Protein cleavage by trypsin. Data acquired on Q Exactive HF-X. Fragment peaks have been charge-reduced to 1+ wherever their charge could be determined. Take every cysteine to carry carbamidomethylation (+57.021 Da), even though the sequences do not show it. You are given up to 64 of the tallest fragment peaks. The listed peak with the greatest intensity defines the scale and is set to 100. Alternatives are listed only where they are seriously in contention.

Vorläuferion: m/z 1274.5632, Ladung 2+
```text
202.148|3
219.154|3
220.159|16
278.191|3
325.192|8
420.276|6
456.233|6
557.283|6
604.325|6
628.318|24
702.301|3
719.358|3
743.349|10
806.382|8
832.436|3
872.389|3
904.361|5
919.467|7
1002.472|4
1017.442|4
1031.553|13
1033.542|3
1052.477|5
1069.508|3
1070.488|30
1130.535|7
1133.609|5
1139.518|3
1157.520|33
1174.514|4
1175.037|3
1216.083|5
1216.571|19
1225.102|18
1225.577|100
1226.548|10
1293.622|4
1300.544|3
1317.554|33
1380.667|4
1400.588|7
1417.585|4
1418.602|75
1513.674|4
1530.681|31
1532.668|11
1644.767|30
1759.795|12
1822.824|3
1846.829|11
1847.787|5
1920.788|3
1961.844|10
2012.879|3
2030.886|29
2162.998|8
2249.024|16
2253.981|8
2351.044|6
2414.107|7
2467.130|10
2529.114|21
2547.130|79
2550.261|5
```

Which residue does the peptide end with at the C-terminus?
Arginine (R).

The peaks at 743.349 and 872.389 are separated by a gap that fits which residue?
Delta = 129.040; match: glutamate (E) (residue mass 129.043).

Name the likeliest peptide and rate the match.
{"SLSK(+4.03)S(+79.97)DSDLLTCSPTEDATMGSR(+6.02)": "98%"}

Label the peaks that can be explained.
[(202.148, "int SK(+4.03)-H2O"), (220.159, "int SK(+4.03)"), (325.192, "y3+"), (420.276, "b4+"), (456.233, "y4+"), (557.283, "y5+"), (604.325, "b6-H3PO4+"), (628.318, "y6+"), (702.301, "b6+"), (743.349, "y7+"), (806.382, "b8-H3PO4+"), (872.389, "y8+"), (904.361, "b8+"), (919.467, "b9-H3PO4+"), (1017.442, "b9+"), (1052.477, "y10-H2O+"), (1070.488, "y10+"), (1130.535, "b10+"), (1133.609, "b11-H3PO4+"), (1139.518, "y11-H2O+"), (1157.520, "y11+"), (1174.514, "y21++"), (1225.577, "p-H3PO4++"), (1293.622, "b12-H3PO4+"), (1317.554, "y12+"), (1380.667, "b13-H3PO4+"), (1400.588, "y13-H2O+"), (1418.602, "y13+"), (1513.674, "y14-H2O+"), (1644.767, "y15+"), (1759.795, "y16+"), (1822.824, "b17-H3PO4+"), (1846.829, "y17+"), (1961.844, "y18+"), (2030.886, "y19-H3PO4+"), (2162.998, "y20-H3PO4+")]

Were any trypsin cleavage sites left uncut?
No, none.

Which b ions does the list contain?
b4, b6, b8, b9 and b10.

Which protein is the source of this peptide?
Ankyrin repeat and SAM domain-containing protein 1A (ANKS1A, Q92625), residues 622 to 644.

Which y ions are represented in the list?
y3, y4, y5, y6, y7, y8, y10, y11, y12, y13, y15, y16, y17, y18 and y21.